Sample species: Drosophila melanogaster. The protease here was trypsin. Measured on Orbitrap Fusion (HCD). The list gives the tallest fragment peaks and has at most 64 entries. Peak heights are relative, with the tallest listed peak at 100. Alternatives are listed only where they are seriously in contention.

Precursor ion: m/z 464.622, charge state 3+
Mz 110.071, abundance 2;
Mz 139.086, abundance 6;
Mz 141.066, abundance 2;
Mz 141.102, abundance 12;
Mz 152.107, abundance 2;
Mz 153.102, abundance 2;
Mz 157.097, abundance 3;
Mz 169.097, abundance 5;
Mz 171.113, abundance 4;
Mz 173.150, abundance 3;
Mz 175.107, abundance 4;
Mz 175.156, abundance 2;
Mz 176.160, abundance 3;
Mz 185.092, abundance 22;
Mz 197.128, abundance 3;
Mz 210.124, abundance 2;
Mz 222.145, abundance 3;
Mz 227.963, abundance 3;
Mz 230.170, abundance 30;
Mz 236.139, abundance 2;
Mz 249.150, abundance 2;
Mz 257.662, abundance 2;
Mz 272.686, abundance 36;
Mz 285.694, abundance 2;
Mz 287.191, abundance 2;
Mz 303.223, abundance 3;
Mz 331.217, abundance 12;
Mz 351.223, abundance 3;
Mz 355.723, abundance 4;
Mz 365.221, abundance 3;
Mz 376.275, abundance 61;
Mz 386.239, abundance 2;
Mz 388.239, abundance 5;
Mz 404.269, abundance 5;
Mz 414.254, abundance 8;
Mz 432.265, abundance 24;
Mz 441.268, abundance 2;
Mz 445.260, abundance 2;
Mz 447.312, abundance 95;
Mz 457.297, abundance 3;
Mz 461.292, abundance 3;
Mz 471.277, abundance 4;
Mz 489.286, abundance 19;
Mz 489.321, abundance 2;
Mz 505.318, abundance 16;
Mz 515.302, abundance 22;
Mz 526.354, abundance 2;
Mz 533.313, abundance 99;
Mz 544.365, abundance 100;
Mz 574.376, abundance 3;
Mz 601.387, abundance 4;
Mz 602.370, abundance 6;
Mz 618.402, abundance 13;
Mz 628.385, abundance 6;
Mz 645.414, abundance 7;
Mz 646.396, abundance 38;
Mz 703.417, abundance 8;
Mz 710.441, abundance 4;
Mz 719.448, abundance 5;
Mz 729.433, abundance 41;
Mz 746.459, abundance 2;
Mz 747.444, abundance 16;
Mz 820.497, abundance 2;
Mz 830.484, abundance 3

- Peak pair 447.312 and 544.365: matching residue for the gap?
  Gap 97.053: proline (P), residue mass 97.053.

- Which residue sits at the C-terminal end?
  That is lysine (K).

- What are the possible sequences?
  [+229.1629]-TTTLTTPAK[+229.1629] [0.99]

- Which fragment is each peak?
  141.102 = int PA-CO, 169.097 = int PA, 230.170 = cleaved tag, 272.686 = y3++, 303.223 = a1, 331.217 = b1, 365.221 = y5-NH3++, 376.275 = y1, 404.269 = a2, 414.254 = b2-H2O, 432.265 = b2, 447.312 = y2, 505.318 = a3, 515.302 = b3-H2O, 526.354 = y3-H2O, 533.313 = b3, 544.365 = y3, 618.402 = a4, 628.385 = b4-H2O, 645.414 = y4, 646.396 = b4, 719.448 = a5, 729.433 = b5-H2O, 746.459 = y5, 747.444 = b5, 830.484 = b6-H2O

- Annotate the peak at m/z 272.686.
  Ion y3++ is the peak at m/z 272.686: the last 3 residues (PAK), charge 2+.

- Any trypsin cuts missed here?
  None present.

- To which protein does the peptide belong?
  Tropomodulin, isoform N (tmod, A0A0B4K6N4), residues 81 to 89; it is shared, with other genes numbering 3.